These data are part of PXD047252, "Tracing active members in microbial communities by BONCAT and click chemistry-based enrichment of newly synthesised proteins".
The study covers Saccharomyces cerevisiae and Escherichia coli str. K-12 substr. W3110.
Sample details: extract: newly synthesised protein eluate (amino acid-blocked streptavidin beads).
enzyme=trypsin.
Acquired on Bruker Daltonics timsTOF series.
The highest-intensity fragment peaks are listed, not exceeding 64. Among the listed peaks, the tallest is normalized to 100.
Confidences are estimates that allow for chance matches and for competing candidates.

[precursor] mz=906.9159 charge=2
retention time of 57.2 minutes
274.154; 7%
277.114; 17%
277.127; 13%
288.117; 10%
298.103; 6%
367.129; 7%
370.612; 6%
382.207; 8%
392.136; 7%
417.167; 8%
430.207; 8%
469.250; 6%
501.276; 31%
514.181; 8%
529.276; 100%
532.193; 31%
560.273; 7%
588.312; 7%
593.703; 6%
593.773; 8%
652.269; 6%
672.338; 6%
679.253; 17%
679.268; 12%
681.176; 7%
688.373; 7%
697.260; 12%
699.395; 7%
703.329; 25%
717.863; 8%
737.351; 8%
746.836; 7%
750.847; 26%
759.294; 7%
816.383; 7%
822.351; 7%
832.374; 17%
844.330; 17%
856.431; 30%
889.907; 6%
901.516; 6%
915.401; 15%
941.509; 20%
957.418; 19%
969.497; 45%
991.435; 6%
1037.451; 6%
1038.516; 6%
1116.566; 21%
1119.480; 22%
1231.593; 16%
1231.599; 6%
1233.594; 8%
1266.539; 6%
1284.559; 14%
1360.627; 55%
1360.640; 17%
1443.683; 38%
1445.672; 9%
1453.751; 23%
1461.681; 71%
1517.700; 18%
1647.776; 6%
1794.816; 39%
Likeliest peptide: VGAGPFPTELFDETGEF (99%)
Modifications: none
Molecular formula: C84H117N17O28
Theoretical neutral mass: 1811.8254 Da
Error: -4.5 ppm
Intensity explained: 48%
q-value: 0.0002
Protein: Adenylosuccinate synthetase (purA, P0A7D6)
Location: 274-290
Residues whose order the peaks leave open: V1-P5, P7-E9, G15-E16
Assigned peaks: 697.260 y_6 | 844.330 y_7 | 957.418 y_8 | 1284.559 y_11 | 382.207 b_5 | 529.276 b_6 | 856.431 b_9 | 969.497 b_10 | 1116.566 b_11 | 1231.599 b_12 | 1360.640 b_13 | 1461.681 b_14 | 1647.776 b_16 | 277.114 y_2-H2O | 679.253 y_6-H2O | 1266.539 y_11-H2O | 1443.683 b_14-H2O | 941.509 a_10 | 288.117 int. ETG | 703.329 int. PTELFD